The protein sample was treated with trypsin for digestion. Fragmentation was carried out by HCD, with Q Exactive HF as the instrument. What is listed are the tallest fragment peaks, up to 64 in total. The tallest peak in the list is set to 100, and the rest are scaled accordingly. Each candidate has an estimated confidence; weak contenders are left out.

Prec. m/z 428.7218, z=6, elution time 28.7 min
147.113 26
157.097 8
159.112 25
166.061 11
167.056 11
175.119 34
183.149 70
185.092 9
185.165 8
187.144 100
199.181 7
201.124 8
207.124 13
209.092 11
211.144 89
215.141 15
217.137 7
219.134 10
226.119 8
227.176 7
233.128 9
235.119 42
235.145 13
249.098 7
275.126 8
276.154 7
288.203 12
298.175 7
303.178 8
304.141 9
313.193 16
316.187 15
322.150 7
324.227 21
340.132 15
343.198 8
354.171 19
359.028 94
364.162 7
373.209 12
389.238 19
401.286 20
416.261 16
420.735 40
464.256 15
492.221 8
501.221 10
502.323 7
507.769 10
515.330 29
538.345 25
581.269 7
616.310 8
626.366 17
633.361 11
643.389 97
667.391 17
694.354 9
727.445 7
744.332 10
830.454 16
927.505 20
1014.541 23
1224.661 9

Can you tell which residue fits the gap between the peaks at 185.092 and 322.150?
The two peaks differ by 137.058; this matches histidine (H), residue mass 137.059.

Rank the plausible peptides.
SPHSTVPEHHPHPISPYEHLLR (prob. 0.99)

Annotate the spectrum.
157.10 -> a2, 175.12 -> y1, 185.09 -> b2, 288.20 -> y2, 304.14 -> b3-H2O, 322.15 -> b3, 401.29 -> y3, 464.26 -> y7 2+, 492.22 -> b5-H2O, 507.77 -> y8 2+, 538.35 -> y4, 667.39 -> y5, 830.45 -> y6, 927.51 -> y7, 1014.54 -> y8, 1224.66 -> y10

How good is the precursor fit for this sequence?
Error +1.6 ppm vs. calculated m/z 428.7211.

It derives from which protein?
Nuclear receptor corepressor 2 (NCOR2, Q9Y618), residues 1595 to 1616.

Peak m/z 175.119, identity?
You are looking at y1 at m/z 175.119, which corresponds to the last residue (R), charge 1+.

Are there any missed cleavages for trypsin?
None.